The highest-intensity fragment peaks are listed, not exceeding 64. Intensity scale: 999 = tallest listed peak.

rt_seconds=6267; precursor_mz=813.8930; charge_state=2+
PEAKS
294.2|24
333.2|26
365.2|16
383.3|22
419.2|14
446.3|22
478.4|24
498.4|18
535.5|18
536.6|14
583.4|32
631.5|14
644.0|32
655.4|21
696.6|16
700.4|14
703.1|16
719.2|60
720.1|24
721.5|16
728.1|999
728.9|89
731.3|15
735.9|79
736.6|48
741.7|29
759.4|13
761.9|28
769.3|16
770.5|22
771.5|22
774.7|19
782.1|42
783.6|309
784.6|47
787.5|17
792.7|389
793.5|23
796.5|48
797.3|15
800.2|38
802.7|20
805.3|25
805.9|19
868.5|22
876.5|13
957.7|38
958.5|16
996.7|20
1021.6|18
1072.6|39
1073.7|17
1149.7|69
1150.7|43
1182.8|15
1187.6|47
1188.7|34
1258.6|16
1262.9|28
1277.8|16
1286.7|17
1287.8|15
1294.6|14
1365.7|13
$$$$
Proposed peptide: (+43.01)-EPAVDDFNLHIADK (strong)
Elemental formula: C71H107N19O25
Explained intensity: 40%
Backbone bonds with an ion: 8 of 13
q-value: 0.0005
From protein: Oligosaccharides import ATP-binding protein MsmX (msmX, P94360)
Residues the ladder does not order: P2-A3, F7-L9, A12-K14
Identified fragments: y3 = 333.2; y4 = 446.3; y5 = 583.4; y11 2+ = 644.0; y13 2+ = 728.1; y8 = 957.7; y8 iso1 = 958.5; y9 = 1072.6; y9 iso1 = 1073.7; y10 = 1187.6; y10 iso1 = 1188.7; b11 = 1294.6

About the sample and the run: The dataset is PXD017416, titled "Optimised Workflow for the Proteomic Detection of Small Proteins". The origin of the sample is Bacillus subtilis subsp. subtilis str. 168. The peptides come from proteins digested with trypsin. The fragments were produced by CID. Fragments were measured at unit resolution, so match them within 0.5 m/z.